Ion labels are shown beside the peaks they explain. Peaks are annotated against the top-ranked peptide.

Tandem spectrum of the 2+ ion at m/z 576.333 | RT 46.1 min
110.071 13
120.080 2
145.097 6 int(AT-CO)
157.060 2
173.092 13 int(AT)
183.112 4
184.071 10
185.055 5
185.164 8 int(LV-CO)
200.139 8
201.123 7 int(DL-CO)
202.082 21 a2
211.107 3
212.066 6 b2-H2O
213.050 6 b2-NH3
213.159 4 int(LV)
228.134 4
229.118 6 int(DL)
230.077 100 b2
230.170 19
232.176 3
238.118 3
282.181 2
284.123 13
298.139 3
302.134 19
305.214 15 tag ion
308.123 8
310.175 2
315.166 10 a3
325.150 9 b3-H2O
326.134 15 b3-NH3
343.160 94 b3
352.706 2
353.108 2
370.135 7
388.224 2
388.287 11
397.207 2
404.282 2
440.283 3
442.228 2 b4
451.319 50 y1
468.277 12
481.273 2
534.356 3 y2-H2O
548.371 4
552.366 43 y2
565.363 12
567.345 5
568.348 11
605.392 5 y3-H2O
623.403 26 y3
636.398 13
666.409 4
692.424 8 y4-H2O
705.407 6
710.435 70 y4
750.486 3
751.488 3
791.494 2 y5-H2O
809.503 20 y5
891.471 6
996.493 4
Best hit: NDLVSATK[+304.2071] - 0.99
Modifications: a TMTpro tag on K8
Theoretical neutral mass: 1150.6518 Da
Matched intensity: 69%
Cleavages seen: 6 of 7
Protein: Inter-alpha-trypsin inhibitor heavy chain H2 (Itih2, Q61703)
Stretches of unproven order: N1-D2

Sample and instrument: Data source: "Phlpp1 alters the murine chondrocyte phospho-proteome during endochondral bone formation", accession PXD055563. The sample originates from Mus musculus. Conditions of this sample: material: chondrocytes; extract: total protein (unenriched); fraction: 05. Enzymatic digestion was performed using trypsin. The mass spectrometer was Orbitrap Fusion Lumos.